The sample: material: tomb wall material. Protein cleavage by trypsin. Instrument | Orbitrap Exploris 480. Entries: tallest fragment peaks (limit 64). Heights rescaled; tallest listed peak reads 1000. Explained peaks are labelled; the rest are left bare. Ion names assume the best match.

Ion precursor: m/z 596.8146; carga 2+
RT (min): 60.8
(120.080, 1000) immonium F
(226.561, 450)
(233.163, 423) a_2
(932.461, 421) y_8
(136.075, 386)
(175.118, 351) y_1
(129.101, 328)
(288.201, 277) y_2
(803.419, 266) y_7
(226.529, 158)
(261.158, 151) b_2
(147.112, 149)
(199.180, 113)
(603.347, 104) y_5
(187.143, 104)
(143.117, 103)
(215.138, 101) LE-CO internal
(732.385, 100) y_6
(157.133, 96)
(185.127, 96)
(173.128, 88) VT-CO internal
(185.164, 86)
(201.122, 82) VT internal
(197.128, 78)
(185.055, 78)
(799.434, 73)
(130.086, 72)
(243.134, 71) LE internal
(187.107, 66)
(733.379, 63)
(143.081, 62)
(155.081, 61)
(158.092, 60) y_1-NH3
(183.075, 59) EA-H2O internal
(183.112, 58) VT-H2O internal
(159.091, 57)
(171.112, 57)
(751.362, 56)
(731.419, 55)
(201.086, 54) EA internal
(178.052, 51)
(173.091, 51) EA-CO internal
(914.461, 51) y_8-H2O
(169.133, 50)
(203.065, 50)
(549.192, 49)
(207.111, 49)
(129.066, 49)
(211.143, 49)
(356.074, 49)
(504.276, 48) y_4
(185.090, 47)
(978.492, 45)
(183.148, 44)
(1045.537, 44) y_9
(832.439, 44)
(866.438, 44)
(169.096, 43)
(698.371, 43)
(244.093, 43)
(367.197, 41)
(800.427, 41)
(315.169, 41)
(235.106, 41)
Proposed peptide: FLEAEVTDLR
Probability: 99%
Modifications: none
Chemical formula: C53H85N13O18
Theoretical neutral mass: 1191.6136 Da
Backbone bonds with an ion: 8 of 9
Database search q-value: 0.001
Stretches of unproven order: T7-D8